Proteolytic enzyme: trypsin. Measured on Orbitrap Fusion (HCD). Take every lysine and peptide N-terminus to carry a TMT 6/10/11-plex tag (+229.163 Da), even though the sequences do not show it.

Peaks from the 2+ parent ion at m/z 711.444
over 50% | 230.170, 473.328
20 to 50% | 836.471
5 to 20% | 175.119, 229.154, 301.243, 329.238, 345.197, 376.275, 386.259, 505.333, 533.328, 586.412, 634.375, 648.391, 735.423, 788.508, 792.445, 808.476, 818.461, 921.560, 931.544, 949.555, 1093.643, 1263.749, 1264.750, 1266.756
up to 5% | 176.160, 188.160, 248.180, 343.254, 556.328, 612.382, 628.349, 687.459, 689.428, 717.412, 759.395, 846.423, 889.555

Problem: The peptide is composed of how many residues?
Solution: 9 amino acid residues.

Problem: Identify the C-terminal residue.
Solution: Residue: lysine (K).

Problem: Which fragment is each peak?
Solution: 376.275: y1, 473.328: y2, 586.412: y3, 687.459: y4, 788.508: y5, 889.555: y6, 1093.643: y8, 329.238: b1, 386.259: b2, 533.328: b3, 634.375: b4, 735.423: b5, 836.471: b6, 949.555: b7, 717.412: b5-H2O, 818.461: b6-H2O, 931.544: b7-H2O, 301.243: a1, 505.333: a3, 808.476: a6, 921.560: a7, 230.170: intact tag

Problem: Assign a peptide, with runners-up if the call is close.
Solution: VGFTTTIPK, 0.99

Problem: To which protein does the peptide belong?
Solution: Neurexin-4 (Nrx-IV, Q94887), residues 1030 to 1038; it is shared, with other genes numbering 1.

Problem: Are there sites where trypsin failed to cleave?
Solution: No.

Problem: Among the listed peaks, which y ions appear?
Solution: y1, y2, y3, y4, y5, y6 and y8.